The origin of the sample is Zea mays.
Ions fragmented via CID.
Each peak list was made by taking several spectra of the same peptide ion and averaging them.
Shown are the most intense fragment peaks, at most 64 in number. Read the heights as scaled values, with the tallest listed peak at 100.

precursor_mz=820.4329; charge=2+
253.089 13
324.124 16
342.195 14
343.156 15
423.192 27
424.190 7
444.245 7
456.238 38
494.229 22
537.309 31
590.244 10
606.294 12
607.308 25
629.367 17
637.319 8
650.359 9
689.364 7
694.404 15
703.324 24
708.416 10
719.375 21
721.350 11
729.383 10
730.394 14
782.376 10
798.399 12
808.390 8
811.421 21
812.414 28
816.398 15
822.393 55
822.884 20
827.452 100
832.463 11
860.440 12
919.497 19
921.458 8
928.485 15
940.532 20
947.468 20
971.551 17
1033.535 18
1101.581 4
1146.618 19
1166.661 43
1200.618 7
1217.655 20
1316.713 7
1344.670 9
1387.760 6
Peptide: HDAVALNSLLSAIC[+57.0215]R
Conf.: 0.99
PTMs: carbamidomethylation on C14
Molecular formula: C69H118N22O22S
Theoretical neutral mass: 1638.8512 Da
Intensity explained: 37%
Bond coverage: 9 of 14
Order not shown by the fragments: H1-D2, S11-R15
Explained peaks: [(423.192, "b4"), (607.308, "b6"), (703.324, "b7-H2O"), (494.229, "b5"), (719.375, "y6"), (811.421, "precursor-H2O^2"), (1217.655, "y11"), (919.497, "y8"), (1146.618, "y10"), (1033.535, "y9"), (324.124, "b3"), (253.089, "b2"), (606.294, "y5"), (721.350, "b7"), (832.463, "y7"), (650.359, "y12-NH3^2"), (921.458, "b9"), (808.390, "b8"), (1316.713, "y12"), (1200.618, "y11-NH3"), (424.190, "b4 M+1"), (1387.760, "y13")]